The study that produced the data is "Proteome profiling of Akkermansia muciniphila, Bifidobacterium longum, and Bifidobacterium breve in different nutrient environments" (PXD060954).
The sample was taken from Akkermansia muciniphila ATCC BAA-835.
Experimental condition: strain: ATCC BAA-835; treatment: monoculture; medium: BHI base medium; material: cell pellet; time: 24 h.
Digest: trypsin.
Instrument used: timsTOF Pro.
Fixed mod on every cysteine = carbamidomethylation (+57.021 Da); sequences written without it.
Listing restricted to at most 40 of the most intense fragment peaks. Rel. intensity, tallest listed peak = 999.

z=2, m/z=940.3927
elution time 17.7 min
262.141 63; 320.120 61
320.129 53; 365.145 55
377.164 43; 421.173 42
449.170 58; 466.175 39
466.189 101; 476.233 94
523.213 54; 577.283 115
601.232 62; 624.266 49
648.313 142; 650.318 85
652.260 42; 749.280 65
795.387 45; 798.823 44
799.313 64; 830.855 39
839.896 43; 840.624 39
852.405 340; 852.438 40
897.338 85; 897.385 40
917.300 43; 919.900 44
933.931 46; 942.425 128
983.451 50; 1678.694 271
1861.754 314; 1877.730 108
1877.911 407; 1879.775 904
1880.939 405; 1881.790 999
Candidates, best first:
1) SNYTGENMMGFATVDDK	0.99
Modifications: none
Mass error: -3.0 ppm
Explained intensity: 45%
Backbone bonds with an ion: 13 of 16
Residues the ladder does not order: S1-N2, N7-M8, D16-K17
Annotated peaks:
m/z 262.141: y(2)
m/z 365.145: b(3)
m/z 377.164: y(3)
m/z 449.170: b(4)-NH3
m/z 466.189: b(4)
m/z 476.233: y(4)
m/z 523.213: b(5)
m/z 577.283: y(5)
m/z 648.313: y(6)
m/z 652.260: b(6)
m/z 749.280: b(7)-NH3
m/z 795.387: y(7)
m/z 830.855: y(15)-H2O++
m/z 852.405: y(8)
m/z 897.338: b(8)
m/z 983.451: y(9)
m/z 1678.694: y(15)
m/z 1879.775: parent